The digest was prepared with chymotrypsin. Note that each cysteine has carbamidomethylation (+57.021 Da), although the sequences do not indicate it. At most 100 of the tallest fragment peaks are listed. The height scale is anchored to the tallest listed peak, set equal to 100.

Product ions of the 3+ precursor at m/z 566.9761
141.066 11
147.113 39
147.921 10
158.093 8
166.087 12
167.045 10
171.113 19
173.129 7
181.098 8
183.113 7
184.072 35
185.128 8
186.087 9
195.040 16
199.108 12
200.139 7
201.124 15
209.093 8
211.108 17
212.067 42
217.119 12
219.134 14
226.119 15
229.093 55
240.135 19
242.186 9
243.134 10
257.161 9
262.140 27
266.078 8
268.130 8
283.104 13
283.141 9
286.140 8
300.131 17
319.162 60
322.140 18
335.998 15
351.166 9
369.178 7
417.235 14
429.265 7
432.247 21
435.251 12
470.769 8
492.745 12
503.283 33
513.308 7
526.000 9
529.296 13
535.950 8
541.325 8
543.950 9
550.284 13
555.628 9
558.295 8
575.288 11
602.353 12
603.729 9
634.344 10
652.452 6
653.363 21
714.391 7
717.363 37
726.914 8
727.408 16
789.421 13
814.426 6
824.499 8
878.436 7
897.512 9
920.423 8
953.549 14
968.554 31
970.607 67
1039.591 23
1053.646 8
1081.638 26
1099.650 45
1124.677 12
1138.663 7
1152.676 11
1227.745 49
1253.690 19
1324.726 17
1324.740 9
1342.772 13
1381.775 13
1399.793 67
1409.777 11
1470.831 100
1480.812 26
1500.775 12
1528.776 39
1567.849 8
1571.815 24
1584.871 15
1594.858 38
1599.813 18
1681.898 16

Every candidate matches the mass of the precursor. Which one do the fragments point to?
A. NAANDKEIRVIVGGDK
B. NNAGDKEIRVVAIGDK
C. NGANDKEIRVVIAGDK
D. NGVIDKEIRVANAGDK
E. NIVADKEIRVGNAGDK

B
Count the b and y ions that match: 5 for A, 17 for B, 11 for C, 5 for D and 6 for E.

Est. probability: 99%
Identified fragments: {"y1": 147.113, "NA-CO internal": 158.093, "VA internal": 171.113, "AI internal": 185.128, "NA internal": 186.087, "b2-NH3": 212.067, "b2": 229.093, "EI internal": 243.134, "y2": 262.140, "b3-NH3": 283.104, "IGD internal": 286.140, "b3": 300.131, "y3": 319.162, "y8²⁺": 429.265, "y4": 432.247, "y5": 503.283, "y10-H2O²⁺": 541.325, "y6": 602.353, "b12²⁺": 634.344, "y14-H2O²⁺": 726.914, "y14-NH3²⁺": 727.408, "y9": 970.607, "y10-H2O": 1081.638, "y10": 1099.650, "y11": 1227.745, "y12": 1342.772, "y13-H2O": 1381.775, "y13": 1399.793, "y14": 1470.831, "y15-NH3": 1567.849, "y15": 1584.871}